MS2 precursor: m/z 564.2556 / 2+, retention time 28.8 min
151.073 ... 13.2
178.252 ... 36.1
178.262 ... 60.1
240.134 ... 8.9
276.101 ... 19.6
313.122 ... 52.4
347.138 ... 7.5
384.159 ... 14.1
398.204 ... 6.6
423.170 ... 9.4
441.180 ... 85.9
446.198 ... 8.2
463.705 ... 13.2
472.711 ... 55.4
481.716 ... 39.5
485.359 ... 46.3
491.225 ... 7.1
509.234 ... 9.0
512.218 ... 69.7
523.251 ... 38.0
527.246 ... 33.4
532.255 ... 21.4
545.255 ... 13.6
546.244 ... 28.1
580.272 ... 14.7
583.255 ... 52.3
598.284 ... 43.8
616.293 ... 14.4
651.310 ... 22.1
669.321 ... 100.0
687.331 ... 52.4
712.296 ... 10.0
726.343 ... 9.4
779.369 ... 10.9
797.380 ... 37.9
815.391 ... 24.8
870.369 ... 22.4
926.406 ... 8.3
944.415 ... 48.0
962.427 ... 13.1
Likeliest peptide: EKGTEAAGAM[Oxidation]F (secure, 99%)
Molecular formula: C47H74N12O18S; Theoretical neutral mass: 1126.4965 Da; Precursor mass error: +0.2 ppm; Source protein: Alpha-1-antitrypsin (SERPINA1, P01009); Protein's organism: Homo sapiens; Neutral mass: 1126.497 Da; Residues whose order the peaks leave open: E1-K2, G3-T4
Peaks accounted for: {"b2-18": 240.134, "internal GAM[Oxidation]": 276.101, "y2": 313.122, "internal AGAM[Oxidation]": 347.138, "y3": 384.159, "b4-18": 398.204, "y4-18": 423.170, "y4": 441.180, "b10-18(2+)": 472.711, "b10(2+)": 481.716, "y10-17(2+)": 491.225, "y5": 512.218, "b5-18": 527.246, "p-64(2+)": 532.255, "b5": 545.255, "y6": 583.255, "b6-18": 598.284, "b6": 616.293, "b7-18": 669.321, "b7": 687.331, "y7": 712.296, "b8-18": 726.343, "b9-18": 797.380, "b9": 815.391, "y9": 870.369, "b10-18": 944.415, "b10": 962.427}

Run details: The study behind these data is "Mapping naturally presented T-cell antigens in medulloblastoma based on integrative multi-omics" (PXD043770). The sample material stems from Homo sapiens. Sample conditions: material: brain tumor tissue; clinical group: medulloblastoma; extract: HLA class I immunoprecipitation (W6/32). Was there a digestion step? No, the peptides were measured without protease treatment. Instrument = Orbitrap Fusion Lumos; fragmentation = CID.